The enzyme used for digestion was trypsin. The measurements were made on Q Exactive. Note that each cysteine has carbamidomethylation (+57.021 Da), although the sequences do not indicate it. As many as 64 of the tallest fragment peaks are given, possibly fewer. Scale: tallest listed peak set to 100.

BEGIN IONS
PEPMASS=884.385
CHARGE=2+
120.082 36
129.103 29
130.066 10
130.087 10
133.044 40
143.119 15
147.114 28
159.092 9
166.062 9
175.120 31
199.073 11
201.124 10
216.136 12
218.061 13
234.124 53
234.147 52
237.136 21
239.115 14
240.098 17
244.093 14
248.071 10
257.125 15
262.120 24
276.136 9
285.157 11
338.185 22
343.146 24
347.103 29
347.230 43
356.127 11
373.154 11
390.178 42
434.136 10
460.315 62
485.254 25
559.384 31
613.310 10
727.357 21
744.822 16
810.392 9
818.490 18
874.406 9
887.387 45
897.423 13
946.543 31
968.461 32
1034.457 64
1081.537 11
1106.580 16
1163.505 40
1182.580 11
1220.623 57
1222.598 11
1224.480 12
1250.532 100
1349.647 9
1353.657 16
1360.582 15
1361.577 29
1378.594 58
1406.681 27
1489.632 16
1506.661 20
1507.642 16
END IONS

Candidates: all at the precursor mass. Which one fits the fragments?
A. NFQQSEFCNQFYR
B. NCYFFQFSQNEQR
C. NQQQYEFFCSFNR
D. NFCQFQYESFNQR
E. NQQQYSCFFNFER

The answer is A, NFQQSEFCNQFYR. b and y ions that find a matching peak: 13 for A, 1 for B, 1 for C, 3 for D and 1 for E.

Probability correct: 0.99
Matched peaks: y9 1250.532, y7 1034.457, y10 1378.594, a2 234.124, y6 887.387, b3 390.178, imm C(cam) 133.044, y8 1163.505, imm F 120.082, y1 175.120, y10-NH3 1361.577, y3 485.254, b2 262.120, y2 338.185, y5 727.357, y11 1506.661, y11-H2O++ 744.822, y11-NH3 1489.632, y10-H2O 1360.582, QQ internal 257.125, b3-NH3 373.154, y4 613.310, FQ internal 276.136